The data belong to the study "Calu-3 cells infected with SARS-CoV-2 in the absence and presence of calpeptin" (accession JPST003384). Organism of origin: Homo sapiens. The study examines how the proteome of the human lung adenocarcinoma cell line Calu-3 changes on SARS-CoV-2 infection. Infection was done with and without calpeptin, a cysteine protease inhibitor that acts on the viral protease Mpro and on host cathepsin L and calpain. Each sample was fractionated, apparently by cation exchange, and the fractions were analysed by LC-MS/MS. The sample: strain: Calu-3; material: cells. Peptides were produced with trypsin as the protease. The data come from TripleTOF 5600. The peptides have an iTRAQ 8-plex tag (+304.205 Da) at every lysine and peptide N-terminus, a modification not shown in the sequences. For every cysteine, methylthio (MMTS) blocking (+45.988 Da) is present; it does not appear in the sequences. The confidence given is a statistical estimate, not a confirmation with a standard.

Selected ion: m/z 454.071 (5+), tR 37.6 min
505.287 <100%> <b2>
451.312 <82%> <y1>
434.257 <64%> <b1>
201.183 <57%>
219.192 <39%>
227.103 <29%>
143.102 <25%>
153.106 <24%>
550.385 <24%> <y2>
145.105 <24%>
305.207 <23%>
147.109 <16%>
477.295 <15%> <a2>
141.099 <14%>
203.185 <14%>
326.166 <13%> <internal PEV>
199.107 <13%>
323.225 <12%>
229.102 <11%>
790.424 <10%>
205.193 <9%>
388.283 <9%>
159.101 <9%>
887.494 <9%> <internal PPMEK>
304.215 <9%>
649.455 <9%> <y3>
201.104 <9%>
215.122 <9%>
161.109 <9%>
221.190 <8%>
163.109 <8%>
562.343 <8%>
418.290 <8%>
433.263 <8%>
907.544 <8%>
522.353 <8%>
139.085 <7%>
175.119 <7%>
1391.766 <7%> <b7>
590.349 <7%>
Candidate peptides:
1. EAPPMEKPEVVK, 0.99
Mods: only the fixed ones; Molecular formula: C81[13C]21H172N23[15N]3O28S; Share of listed intensity explained: 42%; Bonds covered: 6 of 11; Species: Homo sapiens